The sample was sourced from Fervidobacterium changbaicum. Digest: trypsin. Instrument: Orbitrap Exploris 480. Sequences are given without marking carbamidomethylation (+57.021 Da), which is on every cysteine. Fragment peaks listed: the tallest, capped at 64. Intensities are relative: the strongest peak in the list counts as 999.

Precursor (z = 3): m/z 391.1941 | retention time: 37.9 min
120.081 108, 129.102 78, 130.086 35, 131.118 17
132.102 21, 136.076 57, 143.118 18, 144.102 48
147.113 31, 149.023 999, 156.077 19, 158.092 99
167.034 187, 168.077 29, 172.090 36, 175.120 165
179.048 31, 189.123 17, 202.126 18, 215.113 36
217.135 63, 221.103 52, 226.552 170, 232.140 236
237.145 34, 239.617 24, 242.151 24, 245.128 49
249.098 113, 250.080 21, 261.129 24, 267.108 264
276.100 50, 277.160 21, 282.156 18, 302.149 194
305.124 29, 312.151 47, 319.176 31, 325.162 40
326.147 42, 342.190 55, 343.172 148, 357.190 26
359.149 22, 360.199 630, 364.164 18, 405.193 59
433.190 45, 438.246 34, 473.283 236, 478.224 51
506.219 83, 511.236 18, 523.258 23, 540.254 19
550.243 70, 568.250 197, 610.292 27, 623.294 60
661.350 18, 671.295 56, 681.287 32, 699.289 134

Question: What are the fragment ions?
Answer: [(175.120, "y1"), (232.140, "y2"), (360.199, "y3"), (473.283, "y4"), (237.145, "y4++"), (661.350, "y6"), (267.108, "b2"), (364.164, "b3"), (568.250, "b5"), (699.289, "b6"), (158.092, "y1-NH3"), (215.113, "y2-NH3"), (342.190, "y3-H2O"), (343.172, "y3-NH3"), (172.090, "y3-NH3++"), (249.098, "b2-H2O"), (550.243, "b5-H2O"), (681.287, "b6-H2O"), (540.254, "a5"), (671.295, "a6"), (217.135, "PF-CO internal"), (242.151, "IQ internal"), (245.128, "PF internal"), (302.149, "PFG internal"), (433.190, "PFGM internal"), (120.081, "immonium F")]

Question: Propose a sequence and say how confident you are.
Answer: EHPFGMIQGR
Estimated confidence: 0.99

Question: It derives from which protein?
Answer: ABC transporter permease (CBS1_10005, A0ABX5QUZ5), residues 77 to 86.